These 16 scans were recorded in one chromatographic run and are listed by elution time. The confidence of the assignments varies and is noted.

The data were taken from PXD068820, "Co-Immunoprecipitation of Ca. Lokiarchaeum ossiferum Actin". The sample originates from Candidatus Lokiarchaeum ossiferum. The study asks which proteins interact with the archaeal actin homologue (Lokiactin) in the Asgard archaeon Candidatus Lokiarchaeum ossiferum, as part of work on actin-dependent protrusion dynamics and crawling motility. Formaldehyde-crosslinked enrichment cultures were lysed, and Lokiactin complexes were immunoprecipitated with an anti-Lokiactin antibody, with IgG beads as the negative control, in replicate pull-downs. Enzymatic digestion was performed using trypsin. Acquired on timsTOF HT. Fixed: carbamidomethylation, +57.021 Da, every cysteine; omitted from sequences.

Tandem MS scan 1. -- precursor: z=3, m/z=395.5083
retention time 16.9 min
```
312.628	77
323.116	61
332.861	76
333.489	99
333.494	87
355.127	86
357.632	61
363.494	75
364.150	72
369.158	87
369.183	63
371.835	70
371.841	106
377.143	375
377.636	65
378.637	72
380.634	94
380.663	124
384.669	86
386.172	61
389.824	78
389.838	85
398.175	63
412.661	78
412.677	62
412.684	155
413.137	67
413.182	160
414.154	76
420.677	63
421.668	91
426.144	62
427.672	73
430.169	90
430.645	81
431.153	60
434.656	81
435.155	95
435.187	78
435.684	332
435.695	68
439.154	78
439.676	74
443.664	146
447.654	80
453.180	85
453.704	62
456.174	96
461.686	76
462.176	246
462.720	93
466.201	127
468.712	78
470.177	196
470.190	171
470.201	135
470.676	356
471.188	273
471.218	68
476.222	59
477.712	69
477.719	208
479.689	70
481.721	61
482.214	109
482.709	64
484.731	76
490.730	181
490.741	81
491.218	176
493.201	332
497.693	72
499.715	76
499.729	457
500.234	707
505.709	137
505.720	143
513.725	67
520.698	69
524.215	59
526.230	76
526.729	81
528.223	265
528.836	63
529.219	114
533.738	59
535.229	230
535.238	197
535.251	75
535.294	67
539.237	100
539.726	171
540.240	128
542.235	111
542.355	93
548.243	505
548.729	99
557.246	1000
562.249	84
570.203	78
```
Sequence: no peptide assigned

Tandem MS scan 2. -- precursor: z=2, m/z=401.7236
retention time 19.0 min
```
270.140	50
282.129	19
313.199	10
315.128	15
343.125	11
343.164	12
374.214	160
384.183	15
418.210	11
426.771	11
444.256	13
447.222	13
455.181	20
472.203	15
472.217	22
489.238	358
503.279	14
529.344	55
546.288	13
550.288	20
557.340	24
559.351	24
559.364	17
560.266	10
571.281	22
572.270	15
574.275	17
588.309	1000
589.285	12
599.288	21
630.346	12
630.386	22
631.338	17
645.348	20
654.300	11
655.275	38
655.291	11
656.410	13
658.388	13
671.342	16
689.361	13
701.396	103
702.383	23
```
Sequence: TLVDQAR
P(correct): 85%
Other candidates: n/a
PTMs: none; Elemental formula: C33H59N11O12; Theoretical neutral mass: 801.4345 Da; Matched intensity: 72%; Backbone bonds with an ion: 4 of 6; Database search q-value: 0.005; Protein: Proteasome subunit alpha (NEF87_002554, A0ABY6HRY4)
Assignments: 588.31 (y5+) | 489.24 (y4+) | 374.21 (y3+) | 701.40 (y6+) | 571.28 (y5-NH3+) | 472.22 (y4-NH3+) | 315.13 (int DQA)

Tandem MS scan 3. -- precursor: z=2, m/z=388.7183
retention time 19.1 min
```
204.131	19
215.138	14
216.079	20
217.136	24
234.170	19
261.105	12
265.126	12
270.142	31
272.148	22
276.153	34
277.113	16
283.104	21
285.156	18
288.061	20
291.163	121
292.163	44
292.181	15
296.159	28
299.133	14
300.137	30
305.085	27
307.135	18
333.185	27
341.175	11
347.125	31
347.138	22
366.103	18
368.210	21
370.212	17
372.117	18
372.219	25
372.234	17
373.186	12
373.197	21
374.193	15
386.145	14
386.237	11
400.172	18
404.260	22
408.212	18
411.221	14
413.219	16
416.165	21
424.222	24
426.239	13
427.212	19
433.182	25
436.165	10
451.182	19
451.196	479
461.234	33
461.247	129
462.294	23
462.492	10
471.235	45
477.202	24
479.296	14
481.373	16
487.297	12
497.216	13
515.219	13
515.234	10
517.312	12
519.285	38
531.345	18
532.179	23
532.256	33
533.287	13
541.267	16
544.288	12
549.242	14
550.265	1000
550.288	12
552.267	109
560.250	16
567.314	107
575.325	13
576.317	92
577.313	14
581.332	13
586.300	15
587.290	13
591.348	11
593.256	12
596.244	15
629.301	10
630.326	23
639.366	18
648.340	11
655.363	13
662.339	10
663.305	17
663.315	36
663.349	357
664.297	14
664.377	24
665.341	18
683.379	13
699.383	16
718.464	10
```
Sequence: IIVCSGK
P(correct): 95%
Other candidates: n/a
PTMs: only the fixed ones; Elemental formula: C33H61N9O10S; Theoretical neutral mass: 775.4262 Da; Matched intensity: 51%; Backbone bonds with an ion: 6 of 6; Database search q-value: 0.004; Protein: Iron-sulfur cluster carrier protein (NEF87_003277, A0ABY6HVV8)
Assignments: 550.27 (y5+) | 451.20 (y4+) | 663.35 (y6+) | 291.16 (y3+) | 532.26 (y5-H2O+) | 433.18 (y4-H2O+) | 630.33 (b6+) | 347.14 (int VCS) | 204.13 (y2+)

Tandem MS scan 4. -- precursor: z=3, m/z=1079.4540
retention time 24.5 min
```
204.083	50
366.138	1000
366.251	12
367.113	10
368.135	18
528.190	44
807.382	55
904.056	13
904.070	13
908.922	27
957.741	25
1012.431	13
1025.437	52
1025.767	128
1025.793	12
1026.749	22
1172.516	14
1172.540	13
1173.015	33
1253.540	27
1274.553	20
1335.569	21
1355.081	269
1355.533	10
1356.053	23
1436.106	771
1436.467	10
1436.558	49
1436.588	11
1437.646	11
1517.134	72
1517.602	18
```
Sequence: unidentified

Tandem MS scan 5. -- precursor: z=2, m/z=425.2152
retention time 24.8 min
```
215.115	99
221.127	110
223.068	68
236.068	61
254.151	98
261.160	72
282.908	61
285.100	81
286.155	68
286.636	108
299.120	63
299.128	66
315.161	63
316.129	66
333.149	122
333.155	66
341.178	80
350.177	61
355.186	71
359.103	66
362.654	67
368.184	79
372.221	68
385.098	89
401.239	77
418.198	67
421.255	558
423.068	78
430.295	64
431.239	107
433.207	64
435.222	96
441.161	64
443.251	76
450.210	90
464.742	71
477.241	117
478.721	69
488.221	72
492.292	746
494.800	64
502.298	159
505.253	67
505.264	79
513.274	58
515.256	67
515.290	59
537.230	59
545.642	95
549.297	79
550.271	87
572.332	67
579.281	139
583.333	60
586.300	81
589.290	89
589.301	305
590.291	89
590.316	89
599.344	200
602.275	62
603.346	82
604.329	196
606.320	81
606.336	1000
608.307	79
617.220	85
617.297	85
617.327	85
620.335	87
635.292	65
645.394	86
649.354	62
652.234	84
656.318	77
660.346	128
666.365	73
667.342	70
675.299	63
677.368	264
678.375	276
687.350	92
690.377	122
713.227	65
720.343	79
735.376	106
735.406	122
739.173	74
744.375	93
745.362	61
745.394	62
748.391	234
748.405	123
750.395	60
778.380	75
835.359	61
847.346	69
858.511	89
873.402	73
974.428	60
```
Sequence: DGANAFVR
P(correct): 85%
Other candidates: n/a
PTMs: none; Elemental formula: C36H56N12O12; Theoretical neutral mass: 848.4141 Da; Matched intensity: 28%; Backbone bonds with an ion: 5 of 7; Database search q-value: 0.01; Protein: K(+)-insensitive pyrophosphate-energized proton pump (hppA, A0ABY6HLR5)
Assignments: 606.34 (y5+) | 492.29 (y4+) | 421.26 (y3+) | 589.30 (y5-NH3+) | 677.37 (y6+) | 660.35 (y6-NH3+) | 333.16 (int NAF) | 675.30 (b7+)

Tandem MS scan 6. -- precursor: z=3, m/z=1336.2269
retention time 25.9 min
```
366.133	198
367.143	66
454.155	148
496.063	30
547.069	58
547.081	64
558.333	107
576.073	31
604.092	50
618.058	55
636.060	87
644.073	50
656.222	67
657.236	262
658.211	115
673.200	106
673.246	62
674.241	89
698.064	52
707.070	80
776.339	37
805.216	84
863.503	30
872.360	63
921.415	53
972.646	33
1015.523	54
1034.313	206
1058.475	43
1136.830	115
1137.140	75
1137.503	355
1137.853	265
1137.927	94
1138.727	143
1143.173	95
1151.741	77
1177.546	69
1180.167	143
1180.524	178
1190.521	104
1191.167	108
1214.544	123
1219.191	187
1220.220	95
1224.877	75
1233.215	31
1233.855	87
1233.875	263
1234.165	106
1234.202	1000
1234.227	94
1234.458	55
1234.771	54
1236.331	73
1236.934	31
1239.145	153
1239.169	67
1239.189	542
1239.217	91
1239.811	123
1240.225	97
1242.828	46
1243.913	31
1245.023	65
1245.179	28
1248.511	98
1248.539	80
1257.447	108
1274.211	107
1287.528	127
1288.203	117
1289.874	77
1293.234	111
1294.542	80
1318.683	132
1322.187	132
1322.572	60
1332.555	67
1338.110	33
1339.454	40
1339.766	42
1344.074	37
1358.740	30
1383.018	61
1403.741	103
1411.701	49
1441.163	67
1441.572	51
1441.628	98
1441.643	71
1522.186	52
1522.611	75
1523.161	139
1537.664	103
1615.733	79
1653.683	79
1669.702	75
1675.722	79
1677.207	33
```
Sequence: no peptide assigned

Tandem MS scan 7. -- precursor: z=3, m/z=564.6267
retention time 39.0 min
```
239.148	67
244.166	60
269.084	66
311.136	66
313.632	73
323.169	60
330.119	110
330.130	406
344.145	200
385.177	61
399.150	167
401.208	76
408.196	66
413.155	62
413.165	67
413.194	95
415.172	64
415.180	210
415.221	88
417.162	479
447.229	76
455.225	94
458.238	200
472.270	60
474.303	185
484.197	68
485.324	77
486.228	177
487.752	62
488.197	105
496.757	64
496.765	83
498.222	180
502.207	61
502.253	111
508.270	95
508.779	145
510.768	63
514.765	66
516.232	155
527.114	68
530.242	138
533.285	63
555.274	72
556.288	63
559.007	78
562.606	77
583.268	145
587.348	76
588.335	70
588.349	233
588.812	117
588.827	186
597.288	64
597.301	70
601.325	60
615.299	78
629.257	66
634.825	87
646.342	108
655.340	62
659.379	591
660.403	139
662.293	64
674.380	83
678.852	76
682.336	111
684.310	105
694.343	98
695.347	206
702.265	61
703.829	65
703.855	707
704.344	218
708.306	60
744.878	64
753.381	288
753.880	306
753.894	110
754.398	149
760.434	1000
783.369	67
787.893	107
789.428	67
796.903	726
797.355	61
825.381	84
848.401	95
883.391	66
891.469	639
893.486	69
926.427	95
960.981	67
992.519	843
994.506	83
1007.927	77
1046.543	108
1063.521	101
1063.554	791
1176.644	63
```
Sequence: no peptide assigned

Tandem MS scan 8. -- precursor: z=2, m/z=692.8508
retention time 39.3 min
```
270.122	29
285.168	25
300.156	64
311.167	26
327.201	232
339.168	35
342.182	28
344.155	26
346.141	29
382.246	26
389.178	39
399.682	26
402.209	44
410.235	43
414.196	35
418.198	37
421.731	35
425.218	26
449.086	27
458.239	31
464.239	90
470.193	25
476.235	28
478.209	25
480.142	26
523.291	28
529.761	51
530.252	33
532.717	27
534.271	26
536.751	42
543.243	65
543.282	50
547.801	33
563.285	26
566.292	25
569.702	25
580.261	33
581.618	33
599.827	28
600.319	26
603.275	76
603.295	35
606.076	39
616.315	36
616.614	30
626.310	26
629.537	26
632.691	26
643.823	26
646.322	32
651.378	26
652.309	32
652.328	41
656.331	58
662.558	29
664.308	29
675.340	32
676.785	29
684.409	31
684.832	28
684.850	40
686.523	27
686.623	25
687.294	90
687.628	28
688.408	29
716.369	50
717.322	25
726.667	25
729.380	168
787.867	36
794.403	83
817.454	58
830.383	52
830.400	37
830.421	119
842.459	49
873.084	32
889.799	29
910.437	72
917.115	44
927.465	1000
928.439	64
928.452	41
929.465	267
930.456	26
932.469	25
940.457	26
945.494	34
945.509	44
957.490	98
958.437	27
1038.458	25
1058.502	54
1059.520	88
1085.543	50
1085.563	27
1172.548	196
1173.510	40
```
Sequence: DAIQDLPDQELK
P(correct): 70%
Other candidates: n/a
Assignments: 729.38 (y6+) | 957.49 (y8+) | 543.24 (b5+) | 300.16 (b3+) | 656.33 (b6+) | 543.28 (y9++) | 1085.54 (y9+) | 842.46 (y7+) | 421.73 (y7++) | 599.83 (y10++) | 940.46 (y8-NH3+) | 534.27 (y9-H2O++)

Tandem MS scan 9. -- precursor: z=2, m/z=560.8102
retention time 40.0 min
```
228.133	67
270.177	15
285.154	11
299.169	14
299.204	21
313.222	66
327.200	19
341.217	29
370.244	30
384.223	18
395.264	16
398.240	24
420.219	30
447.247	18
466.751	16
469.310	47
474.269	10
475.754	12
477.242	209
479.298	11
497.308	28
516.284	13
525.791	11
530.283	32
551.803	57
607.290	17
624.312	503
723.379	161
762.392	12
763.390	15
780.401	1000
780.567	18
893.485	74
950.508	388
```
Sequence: not identified

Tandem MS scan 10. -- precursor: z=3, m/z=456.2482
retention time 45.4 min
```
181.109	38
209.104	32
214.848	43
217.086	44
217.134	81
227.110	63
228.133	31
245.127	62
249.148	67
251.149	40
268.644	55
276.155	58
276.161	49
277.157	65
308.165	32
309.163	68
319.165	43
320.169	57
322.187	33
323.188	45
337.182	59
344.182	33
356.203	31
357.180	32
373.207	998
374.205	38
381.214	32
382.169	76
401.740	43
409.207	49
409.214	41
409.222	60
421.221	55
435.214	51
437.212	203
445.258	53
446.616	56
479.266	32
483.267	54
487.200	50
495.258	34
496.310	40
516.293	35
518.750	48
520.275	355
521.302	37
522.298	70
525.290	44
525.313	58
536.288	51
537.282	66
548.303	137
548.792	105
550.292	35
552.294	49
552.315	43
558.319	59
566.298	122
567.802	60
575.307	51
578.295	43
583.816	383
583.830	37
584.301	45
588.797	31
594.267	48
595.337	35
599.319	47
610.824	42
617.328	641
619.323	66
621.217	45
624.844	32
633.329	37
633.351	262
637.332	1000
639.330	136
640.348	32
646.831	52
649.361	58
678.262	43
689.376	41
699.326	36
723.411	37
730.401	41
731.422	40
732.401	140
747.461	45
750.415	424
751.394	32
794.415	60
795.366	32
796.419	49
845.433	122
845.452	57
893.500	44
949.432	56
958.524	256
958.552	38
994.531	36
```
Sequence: not identified

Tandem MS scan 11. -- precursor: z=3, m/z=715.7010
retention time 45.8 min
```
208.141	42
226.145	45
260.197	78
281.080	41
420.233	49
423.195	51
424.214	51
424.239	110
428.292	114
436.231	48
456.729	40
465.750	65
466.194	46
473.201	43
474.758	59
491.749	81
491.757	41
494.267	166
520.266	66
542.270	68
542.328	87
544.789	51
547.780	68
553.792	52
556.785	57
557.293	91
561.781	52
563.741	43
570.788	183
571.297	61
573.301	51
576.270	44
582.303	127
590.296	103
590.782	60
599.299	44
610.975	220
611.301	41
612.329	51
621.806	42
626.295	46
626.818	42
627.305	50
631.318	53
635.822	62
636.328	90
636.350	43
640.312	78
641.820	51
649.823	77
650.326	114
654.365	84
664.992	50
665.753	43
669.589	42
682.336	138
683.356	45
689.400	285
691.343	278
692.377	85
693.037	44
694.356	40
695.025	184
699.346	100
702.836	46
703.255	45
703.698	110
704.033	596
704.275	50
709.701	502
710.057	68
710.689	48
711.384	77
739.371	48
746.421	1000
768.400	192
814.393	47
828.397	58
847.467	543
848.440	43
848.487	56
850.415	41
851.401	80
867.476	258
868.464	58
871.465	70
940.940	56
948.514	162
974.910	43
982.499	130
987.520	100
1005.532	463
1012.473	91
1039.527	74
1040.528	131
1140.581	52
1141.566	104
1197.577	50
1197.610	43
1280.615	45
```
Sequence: not identified

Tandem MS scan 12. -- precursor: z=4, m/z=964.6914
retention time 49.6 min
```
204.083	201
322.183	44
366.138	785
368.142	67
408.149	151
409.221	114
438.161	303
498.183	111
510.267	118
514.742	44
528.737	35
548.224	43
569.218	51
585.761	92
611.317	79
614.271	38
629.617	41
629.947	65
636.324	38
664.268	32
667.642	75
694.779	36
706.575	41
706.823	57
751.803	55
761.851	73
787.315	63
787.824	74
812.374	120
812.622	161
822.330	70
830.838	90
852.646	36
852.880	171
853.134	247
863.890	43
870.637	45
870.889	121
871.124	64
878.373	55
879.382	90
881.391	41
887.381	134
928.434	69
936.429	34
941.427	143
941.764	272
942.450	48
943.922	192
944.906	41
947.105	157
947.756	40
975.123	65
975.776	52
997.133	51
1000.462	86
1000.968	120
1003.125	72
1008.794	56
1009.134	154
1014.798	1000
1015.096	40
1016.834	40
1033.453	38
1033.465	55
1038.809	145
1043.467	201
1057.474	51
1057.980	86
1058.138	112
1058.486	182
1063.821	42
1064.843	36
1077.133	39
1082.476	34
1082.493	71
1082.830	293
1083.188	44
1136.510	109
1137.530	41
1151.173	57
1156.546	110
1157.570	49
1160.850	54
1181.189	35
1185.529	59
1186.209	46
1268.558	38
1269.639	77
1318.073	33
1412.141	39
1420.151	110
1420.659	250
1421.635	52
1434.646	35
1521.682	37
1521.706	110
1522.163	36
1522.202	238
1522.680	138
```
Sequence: none found

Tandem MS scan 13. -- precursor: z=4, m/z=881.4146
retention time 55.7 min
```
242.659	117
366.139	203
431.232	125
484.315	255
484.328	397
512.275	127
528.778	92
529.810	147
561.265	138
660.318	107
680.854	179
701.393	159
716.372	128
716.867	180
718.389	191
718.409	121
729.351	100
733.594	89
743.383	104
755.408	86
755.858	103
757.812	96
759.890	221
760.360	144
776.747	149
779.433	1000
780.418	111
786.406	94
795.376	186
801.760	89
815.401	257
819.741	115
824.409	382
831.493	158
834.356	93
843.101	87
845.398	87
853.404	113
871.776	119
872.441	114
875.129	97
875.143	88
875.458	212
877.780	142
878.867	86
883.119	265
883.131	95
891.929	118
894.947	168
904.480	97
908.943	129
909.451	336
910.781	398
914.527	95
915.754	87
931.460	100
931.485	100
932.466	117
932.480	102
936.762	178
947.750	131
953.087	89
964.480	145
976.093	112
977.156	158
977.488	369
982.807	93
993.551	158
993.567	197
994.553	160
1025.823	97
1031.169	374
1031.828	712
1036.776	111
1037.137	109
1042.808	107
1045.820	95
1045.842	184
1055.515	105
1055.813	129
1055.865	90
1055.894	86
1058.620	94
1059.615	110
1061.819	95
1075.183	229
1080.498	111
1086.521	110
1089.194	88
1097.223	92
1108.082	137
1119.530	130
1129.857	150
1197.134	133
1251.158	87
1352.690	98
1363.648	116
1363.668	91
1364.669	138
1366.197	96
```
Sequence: not identified

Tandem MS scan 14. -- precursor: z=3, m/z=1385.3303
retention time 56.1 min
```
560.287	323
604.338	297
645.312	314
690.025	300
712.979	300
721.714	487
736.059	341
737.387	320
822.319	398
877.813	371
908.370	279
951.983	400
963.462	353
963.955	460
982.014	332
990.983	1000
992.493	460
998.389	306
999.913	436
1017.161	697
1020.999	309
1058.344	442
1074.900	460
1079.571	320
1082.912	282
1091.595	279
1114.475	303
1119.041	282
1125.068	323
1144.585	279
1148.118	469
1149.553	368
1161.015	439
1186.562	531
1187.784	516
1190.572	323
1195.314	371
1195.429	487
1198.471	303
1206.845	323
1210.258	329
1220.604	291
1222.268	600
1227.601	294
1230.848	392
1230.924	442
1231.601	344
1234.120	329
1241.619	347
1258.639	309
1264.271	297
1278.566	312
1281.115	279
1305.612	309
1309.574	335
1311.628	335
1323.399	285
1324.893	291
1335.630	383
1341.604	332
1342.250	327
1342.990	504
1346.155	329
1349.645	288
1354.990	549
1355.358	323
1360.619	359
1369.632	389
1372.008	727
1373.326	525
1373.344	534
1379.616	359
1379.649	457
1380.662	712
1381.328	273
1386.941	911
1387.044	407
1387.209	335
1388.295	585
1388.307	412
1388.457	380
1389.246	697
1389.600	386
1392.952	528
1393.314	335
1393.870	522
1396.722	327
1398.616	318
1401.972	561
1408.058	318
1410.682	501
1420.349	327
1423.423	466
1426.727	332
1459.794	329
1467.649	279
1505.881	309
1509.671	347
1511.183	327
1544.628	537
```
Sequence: unidentified

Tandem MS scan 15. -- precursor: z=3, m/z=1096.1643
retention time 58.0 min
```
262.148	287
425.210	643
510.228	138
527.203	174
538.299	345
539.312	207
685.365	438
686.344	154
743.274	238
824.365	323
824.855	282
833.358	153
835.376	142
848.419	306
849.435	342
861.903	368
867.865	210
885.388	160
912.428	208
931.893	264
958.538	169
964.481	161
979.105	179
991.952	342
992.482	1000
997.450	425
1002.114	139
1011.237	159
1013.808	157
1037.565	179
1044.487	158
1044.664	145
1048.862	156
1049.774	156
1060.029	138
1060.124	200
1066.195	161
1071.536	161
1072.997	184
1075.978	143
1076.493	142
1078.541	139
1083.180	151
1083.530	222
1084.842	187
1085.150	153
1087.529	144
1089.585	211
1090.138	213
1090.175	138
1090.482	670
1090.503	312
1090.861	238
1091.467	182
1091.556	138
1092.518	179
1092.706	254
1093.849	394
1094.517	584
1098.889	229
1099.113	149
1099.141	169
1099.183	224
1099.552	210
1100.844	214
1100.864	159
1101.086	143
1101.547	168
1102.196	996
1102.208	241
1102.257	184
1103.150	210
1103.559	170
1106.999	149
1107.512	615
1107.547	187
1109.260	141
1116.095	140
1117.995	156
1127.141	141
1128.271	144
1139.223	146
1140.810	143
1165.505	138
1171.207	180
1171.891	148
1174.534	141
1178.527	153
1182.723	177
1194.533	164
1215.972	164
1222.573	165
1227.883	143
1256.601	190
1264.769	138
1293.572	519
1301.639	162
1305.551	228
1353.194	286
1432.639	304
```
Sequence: none found

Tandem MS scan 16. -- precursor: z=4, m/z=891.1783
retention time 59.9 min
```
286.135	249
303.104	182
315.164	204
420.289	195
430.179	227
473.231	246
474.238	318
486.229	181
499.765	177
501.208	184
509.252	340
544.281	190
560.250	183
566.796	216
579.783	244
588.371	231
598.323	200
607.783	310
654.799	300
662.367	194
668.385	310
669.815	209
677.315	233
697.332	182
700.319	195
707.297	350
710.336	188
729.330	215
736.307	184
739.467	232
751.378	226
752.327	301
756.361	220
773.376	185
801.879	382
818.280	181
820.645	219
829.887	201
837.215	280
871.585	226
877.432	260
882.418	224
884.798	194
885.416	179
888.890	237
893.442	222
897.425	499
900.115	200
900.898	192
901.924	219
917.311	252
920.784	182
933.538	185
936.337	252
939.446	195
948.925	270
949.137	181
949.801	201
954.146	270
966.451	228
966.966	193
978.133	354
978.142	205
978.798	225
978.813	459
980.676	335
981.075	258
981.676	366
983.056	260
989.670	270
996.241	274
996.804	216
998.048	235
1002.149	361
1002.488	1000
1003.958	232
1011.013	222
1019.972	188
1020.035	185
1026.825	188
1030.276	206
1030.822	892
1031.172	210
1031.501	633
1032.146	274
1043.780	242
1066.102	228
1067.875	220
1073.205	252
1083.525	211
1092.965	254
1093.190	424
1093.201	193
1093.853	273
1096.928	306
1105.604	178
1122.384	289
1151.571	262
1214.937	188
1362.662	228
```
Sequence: unassigned